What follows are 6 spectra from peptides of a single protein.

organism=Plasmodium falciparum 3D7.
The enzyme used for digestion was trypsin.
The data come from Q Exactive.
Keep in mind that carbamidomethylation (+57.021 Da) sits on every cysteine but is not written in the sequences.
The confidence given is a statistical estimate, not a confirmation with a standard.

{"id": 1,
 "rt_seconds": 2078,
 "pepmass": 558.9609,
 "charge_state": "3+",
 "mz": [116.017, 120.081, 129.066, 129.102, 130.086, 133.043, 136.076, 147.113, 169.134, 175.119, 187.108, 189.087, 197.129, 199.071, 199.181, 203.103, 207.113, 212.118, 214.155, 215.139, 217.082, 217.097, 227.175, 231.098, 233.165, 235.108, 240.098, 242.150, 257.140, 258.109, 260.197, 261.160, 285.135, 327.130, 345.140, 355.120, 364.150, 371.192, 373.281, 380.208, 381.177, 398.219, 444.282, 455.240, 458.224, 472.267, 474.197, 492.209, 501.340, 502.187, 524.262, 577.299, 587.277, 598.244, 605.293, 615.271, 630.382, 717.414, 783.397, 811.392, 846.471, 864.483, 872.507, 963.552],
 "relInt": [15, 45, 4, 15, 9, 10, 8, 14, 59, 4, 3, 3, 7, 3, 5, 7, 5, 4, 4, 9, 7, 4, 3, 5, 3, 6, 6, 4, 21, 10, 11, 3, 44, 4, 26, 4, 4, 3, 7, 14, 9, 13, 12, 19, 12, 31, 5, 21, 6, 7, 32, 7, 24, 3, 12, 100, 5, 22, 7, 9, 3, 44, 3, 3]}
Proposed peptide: HFIGCPVFSEQIIK
Match confidence: 0.99
Not ruled out: none in contention
Fragment matches: 120.081 -> Imm-F | 129.102 -> y1-H2O | 130.086 -> y1-NH3 | 133.043 -> Imm-C(cam) | 147.113 -> y1 | 169.134 -> internal PV-CO | 189.087 -> internal SE-CO | 197.129 -> internal PV | 199.071 -> internal SE-H2O | 199.181 -> internal II-CO | 207.113 -> internal FS-CO | 214.155 -> internal QI-CO | 217.082 -> internal SE | 217.097 -> internal FS-H2O | 227.175 -> internal II | 233.165 -> internal FI-CO | 235.108 -> internal FS | 240.098 -> internal EQ-H2O | 242.150 -> internal QI | 257.140 -> a2 | 258.109 -> internal EQ | 260.197 -> y2 | 261.160 -> internal FI | 285.135 -> b2 | 327.130 -> internal SEQ-H2O | 345.140 -> internal SEQ | 364.150 -> internal FSE | 371.192 -> internal EQI | 373.281 -> y3 | 380.208 -> b3-H2O | 398.219 -> b3 | 455.240 -> b4 | 458.224 -> internal SEQI | 492.209 -> internal FSEQ | 501.340 -> y4 | 587.277 -> a5 | 615.271 -> b5 | 630.382 -> y5 | 717.414 -> y6 | 783.397 -> a7 | 811.392 -> b7 | 846.471 -> y7-H2O | 864.483 -> y7 | 963.552 -> y8

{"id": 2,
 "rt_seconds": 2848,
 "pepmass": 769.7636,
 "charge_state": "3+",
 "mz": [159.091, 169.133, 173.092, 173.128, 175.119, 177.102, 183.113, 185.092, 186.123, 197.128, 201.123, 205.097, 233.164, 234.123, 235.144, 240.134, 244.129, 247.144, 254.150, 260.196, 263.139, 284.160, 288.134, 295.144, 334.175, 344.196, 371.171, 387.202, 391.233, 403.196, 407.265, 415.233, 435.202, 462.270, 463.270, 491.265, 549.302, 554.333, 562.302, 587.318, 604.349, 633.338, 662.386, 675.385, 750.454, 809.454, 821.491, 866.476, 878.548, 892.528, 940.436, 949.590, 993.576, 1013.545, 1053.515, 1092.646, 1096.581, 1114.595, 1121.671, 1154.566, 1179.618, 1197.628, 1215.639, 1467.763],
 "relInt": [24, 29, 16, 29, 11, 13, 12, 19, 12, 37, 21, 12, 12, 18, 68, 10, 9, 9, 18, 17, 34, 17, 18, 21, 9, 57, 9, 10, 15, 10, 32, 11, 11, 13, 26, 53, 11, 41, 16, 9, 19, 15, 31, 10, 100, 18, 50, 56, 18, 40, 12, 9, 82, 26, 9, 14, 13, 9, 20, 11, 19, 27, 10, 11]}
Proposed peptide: KYVASIFGFTTVTAAPVFFIK
Match confidence: 0.99
Not ruled out: none in contention
Fragment matches: 169.133 -> internal PV-CO | 173.092 -> internal TA | 173.128 -> internal SI-CO | 177.102 -> internal FG-CO | 183.113 -> internal SI-H2O | 197.128 -> internal PV | 201.123 -> internal SI | 205.097 -> internal FG | 235.144 -> internal YV-CO | 240.134 -> internal AAP | 244.129 -> internal TAA | 247.144 -> internal VF | 260.196 -> y2 | 263.139 -> internal YV | 295.144 -> internal FF | 334.175 -> internal YVA | 344.196 -> internal PVF | 391.233 -> b3 | 407.265 -> y3 | 415.233 -> internal APVF | 462.270 -> b4 | 491.265 -> internal PVFF | 549.302 -> b5 | 554.333 -> y4 | 604.349 -> internal PVFFI | 662.386 -> b6 | 750.454 -> y6 | 809.454 -> b7 | 821.491 -> y7 | 866.476 -> b8 | 892.528 -> y8 | 993.576 -> y9 | 1013.545 -> b9 | 1092.646 -> y10 | 1096.581 -> b10-H2O | 1114.595 -> b10 | 1197.628 -> b11-H2O | 1215.639 -> b11

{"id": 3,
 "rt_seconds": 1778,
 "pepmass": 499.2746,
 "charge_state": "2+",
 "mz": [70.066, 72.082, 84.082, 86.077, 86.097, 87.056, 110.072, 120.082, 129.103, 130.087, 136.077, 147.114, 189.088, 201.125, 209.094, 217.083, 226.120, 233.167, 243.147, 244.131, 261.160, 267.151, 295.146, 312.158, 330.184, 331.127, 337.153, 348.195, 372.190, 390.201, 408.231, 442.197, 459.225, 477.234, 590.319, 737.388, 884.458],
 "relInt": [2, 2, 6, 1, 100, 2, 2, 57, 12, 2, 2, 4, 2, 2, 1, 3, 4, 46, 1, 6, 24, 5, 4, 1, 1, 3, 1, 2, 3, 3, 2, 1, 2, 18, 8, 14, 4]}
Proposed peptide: IFFISENK
Match confidence: 0.90
Not ruled out: none in contention
Fragment matches: 84.082 -> Imm-K-NH3 | 86.097 -> Imm-L/I | 87.056 -> Imm-N | 120.082 -> Imm-F | 129.103 -> y1-H2O | 130.087 -> y1-NH3 | 147.114 -> y1 | 189.088 -> internal SE-CO | 201.125 -> internal IS | 217.083 -> internal SE | 233.167 -> a2 | 243.147 -> y2-H2O | 244.131 -> y2-NH3 | 261.160 -> b2 | 267.151 -> internal FF-CO | 295.146 -> internal FF | 330.184 -> internal FIS-H2O | 331.127 -> internal SEN | 348.195 -> internal FIS | 372.190 -> y3-H2O | 390.201 -> y3 | 408.231 -> b3 | 459.225 -> y4-H2O | 477.234 -> y4 | 590.319 -> y5 | 737.388 -> b6 | 884.458 -> y7

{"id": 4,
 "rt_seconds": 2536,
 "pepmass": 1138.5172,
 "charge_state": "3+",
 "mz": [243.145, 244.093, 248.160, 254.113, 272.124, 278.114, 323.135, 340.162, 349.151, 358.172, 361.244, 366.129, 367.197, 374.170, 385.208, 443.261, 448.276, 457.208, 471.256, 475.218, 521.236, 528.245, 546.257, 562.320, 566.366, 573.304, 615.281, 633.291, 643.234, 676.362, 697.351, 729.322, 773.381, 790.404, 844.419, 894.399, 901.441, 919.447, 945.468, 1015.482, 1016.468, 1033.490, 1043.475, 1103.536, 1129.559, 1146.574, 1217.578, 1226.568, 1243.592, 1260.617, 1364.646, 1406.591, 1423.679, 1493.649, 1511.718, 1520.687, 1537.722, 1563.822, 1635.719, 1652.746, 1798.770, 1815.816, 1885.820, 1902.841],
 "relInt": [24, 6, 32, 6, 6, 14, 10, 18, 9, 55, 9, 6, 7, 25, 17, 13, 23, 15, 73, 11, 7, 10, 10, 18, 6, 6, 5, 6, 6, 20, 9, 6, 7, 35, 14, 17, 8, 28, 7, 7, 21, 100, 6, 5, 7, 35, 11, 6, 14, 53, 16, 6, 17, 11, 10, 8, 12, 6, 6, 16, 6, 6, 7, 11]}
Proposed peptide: NKDIPEFTASNFFSYDNYNINENNNSITK
Match confidence: 0.99
Not ruled out: none in contention
Fragment matches: 243.145 -> b2 | 244.093 -> internal NE | 248.160 -> y2 | 278.114 -> internal NY | 340.162 -> b3-H2O | 349.151 -> internal SNF | 358.172 -> b3 | 361.244 -> y3 | 366.129 -> internal SYD | 374.170 -> internal PEF | 443.261 -> a4 | 448.276 -> y4 | 471.256 -> b4 | 475.218 -> internal PEFT | 546.257 -> internal PEFTA | 562.320 -> y5 | 633.291 -> internal PEFTAS | 676.362 -> y6 | 697.351 -> b6 | 773.381 -> y7-NH3 | 790.404 -> y7 | 844.419 -> b7 | 901.441 -> y8-H2O | 919.447 -> y8 | 945.468 -> b8 | 1015.482 -> y9-H2O | 1016.468 -> y9-NH3 | 1033.490 -> y9 | 1103.536 -> b10 | 1146.574 -> y10 | 1217.578 -> b11 | 1243.592 -> y11-NH3 | 1260.617 -> y11 | 1364.646 -> b12 | 1423.679 -> y12 | 1511.718 -> b13 | 1520.687 -> y13-NH3 | 1537.722 -> y13 | 1635.719 -> y14-NH3 | 1652.746 -> y14 | 1815.816 -> y15 | 1885.820 -> y16-NH3 | 1902.841 -> y16

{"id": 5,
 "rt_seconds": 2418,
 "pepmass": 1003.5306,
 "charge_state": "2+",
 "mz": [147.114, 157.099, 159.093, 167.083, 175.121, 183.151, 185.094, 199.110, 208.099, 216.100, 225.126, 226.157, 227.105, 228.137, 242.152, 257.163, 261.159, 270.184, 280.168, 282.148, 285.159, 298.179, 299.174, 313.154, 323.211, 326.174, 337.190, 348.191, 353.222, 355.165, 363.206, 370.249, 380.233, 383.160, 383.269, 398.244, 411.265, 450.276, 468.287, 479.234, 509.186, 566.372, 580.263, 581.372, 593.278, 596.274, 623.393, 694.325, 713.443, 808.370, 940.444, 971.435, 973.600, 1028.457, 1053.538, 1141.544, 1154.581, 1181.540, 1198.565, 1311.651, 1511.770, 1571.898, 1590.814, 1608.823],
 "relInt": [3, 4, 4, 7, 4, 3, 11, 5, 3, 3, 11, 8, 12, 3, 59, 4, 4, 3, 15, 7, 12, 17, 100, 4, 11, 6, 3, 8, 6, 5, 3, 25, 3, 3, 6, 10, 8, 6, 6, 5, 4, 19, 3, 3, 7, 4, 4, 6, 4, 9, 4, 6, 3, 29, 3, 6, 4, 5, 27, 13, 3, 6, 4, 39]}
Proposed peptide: IQGVPSIIGIGYNTNMSNK
Match confidence: 0.90
Not ruled out: none in contention
Fragment matches: 147.114 -> y1 | 157.099 -> internal GV | 167.083 -> internal PS-H2O | 185.094 -> internal PS | 216.100 -> internal NT | 225.126 -> b2-NH3 | 228.137 -> internal GIG | 242.152 -> b2 | 261.159 -> y2 | 280.168 -> internal PSI-H2O | 282.148 -> b3-NH3 | 285.159 -> internal QGV | 298.179 -> internal PSI | 299.174 -> b3 | 348.191 -> y3 | 370.249 -> a4 | 380.233 -> b4-H2O | 398.244 -> b4 | 411.265 -> internal PSII | 468.287 -> internal PSIIG | 479.234 -> y4 | 581.372 -> internal PSIIGI | 593.278 -> y5 | 694.325 -> y6 | 808.370 -> y7 | 971.435 -> y8 | 1028.457 -> y9 | 1141.544 -> y10 | 1181.540 -> y11-NH3 | 1198.565 -> y11 | 1311.651 -> y12 | 1511.770 -> y14 | 1590.814 -> y15-H2O | 1608.823 -> y15

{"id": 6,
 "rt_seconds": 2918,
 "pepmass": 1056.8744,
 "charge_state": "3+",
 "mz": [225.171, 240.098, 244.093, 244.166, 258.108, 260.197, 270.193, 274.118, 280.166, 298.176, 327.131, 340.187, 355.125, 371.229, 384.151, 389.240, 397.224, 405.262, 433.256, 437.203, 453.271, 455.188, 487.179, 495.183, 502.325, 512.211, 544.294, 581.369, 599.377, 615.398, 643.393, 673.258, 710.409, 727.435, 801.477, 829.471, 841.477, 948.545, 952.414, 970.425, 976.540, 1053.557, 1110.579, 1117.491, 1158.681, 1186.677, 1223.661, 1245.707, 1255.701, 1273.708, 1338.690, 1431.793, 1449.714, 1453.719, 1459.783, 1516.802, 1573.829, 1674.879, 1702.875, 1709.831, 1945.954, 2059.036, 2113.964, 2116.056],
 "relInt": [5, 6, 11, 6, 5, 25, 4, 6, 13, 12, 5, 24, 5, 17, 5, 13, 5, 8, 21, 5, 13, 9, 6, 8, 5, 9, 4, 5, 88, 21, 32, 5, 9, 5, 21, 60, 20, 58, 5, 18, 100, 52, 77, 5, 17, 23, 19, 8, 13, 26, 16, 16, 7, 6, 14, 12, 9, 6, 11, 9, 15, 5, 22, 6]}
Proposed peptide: RIYPIWFPLSWGGEQDLGPDNQPLELK
Match confidence: 0.99
Not ruled out: none in contention
Fragment matches: 240.098 -> internal EQ-H2O | 244.093 -> internal QD | 258.108 -> internal EQ | 260.197 -> y2 | 270.193 -> b2 | 274.118 -> internal SW | 280.166 -> internal PLS-H2O | 298.176 -> internal PLS | 327.131 -> internal PDN | 340.187 -> internal PLE | 371.229 -> y3-H2O | 384.151 -> internal GPDN | 389.240 -> y3 | 397.224 -> internal PIW | 405.262 -> a3 | 433.256 -> b3 | 453.271 -> internal PLEL | 455.188 -> internal PDNQ | 502.325 -> y4 | 544.294 -> internal PIWF | 581.369 -> y5-H2O | 599.377 -> y5 | 615.398 -> a5 | 643.393 -> b5 | 710.409 -> y6-NH3 | 727.435 -> y6 | 801.477 -> a6 | 829.471 -> b6 | 841.477 -> y7 | 948.545 -> a7 | 976.540 -> b7 | 1053.557 -> y9 | 1110.579 -> y10 | 1158.681 -> a9 | 1186.677 -> b9 | 1223.661 -> y11 | 1245.707 -> a10 | 1255.701 -> b10-H2O | 1273.708 -> b10 | 1338.690 -> y12 | 1431.793 -> a11 | 1449.714 -> y13-NH3 | 1459.783 -> b11 | 1516.802 -> b12 | 1573.829 -> b13 | 1674.879 -> a14 | 1702.875 -> b14 | 1709.831 -> y16 | 1945.954 -> b16 | 2059.036 -> b17 | 2116.056 -> b18

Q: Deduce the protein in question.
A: Ribosome biogenesis protein TSR1, putative (PF3D7_1451900, Q8IKV7).

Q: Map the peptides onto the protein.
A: IQGVPSIIGIGYNTNMSNK (185-203), IFFISENK (223-230), NKDIPEFTASNFFSYDNYNINENNNSITK (399-427), HFIGCPVFSEQIIK (759-772), KYVASIFGFTTVTAAPVFFIK (789-809), RIYPIWFPLSWGGEQDLGPDNQPLELK (993-1019).

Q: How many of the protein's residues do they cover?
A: 118 out of 1029 residues (11%).